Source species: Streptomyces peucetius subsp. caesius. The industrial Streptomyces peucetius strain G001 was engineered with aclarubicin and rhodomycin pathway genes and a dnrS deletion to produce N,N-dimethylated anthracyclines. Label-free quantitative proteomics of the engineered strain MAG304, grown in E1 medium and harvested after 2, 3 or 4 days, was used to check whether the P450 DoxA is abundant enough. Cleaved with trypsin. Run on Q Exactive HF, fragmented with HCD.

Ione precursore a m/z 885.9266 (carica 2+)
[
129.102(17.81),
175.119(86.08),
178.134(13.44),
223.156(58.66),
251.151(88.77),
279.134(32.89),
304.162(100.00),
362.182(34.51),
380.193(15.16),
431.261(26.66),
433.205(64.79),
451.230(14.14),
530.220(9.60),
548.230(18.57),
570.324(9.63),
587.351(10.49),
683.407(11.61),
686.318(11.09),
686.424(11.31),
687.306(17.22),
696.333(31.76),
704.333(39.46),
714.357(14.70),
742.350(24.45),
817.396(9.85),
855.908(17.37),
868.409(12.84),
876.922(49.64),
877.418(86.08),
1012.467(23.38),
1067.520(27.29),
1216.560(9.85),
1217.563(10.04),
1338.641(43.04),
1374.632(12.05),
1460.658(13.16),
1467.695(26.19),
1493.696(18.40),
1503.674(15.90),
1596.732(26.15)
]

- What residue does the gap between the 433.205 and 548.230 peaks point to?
  Observed 115.025, residue mass 115.027, matched to aspartate (D).

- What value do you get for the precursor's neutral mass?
  In daltons, 1769.839, from (m/z − 1.00728) × 2.

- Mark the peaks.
  175.119 → y1 +R
304.162 → y2 +E
433.205 → y3 +E
548.230 → y4 +D
704.333 → y5 +R
696.333 → y12²⁺
817.396 → y14²⁺ +LE
251.151 → b2 +HL
380.193 → b3 +E
451.230 → b4 +A
742.350 → b7 +SGF
1067.520 → b10 +PID
1338.641 → b12 +RD
1467.695 → b13 +E
1596.732 → b14 +E
530.220 → y4-H2O
686.318 → y5-H2O
687.306 → y5-NH3
1012.467 → y8-NH3
1216.560 → y10-NH3
1374.632 → y12-NH3
1503.674 → y13-NH3
362.182 → b3-H2O
223.156 → a2
714.357 → a7
876.922 → p-H2O²⁺
877.418 → p-NH3²⁺
1217.563 → y10-NH3 iso1

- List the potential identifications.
  HLEASGFPIDRDEER
Estimated confidence: 0.99

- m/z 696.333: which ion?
  The m/z 696.333 peak is y12²⁺, meaning the last 12 residues (ASGFPIDRDEER), charge 2+.

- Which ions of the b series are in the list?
  b2, b3, b4, b7, b10, b12, b13 and b14.